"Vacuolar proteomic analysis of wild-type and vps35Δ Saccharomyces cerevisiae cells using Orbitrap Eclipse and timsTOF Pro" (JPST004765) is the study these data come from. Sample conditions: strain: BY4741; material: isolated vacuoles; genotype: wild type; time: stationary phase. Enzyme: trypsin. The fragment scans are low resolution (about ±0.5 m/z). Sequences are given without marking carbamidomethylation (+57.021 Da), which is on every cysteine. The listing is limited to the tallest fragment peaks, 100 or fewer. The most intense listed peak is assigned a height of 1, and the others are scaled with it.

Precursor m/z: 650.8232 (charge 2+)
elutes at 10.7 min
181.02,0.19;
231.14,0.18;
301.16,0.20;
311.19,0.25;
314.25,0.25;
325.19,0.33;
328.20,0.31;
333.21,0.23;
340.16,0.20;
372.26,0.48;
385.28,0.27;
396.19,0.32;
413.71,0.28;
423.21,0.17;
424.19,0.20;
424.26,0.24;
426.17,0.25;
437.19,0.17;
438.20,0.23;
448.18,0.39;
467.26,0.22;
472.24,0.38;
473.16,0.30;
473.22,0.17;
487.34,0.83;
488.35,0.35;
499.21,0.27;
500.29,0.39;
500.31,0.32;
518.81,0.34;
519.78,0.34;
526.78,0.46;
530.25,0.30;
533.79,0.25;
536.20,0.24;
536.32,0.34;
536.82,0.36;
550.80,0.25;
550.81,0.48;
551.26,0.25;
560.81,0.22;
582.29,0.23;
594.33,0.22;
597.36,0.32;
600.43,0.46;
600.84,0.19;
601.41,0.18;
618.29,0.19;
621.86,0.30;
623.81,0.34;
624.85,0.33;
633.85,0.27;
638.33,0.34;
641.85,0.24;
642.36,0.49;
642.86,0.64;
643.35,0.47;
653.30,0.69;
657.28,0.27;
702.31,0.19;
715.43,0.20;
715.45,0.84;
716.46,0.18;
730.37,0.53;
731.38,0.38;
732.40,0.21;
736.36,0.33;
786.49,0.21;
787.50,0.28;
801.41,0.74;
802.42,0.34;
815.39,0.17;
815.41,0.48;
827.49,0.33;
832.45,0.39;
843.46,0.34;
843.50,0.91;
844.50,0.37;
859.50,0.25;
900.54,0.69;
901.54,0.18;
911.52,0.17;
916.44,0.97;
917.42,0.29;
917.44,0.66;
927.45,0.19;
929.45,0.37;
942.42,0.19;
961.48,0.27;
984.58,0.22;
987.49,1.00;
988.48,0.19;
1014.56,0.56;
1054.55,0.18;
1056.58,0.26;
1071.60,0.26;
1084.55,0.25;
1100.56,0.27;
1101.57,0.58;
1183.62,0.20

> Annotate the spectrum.
372.26: y3 +PQK | 730.37: y6 +DEN | 801.41: y7 +A | 916.44: y8 +D | 987.49: y9 +A | 1100.56: y10 +I | 550.81: y10(2+) | 314.25: b3 +SII | 385.28: b4 +A | 500.29: b5 +D | 815.41: b8 +ADE | 929.45: b9 +N | 911.52: b9-H2O | 641.85: precursor-H2O(2+) | 802.42: y7+i | 917.42: y8+i | 988.48: y9+i

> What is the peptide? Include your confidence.
SIIADADENPQK 99%

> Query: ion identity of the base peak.
m/z 987.49 is y9: the last 9 residues (ADADENPQK), charge 1+.

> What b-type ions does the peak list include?
b3, b4, b5, b8 and b9.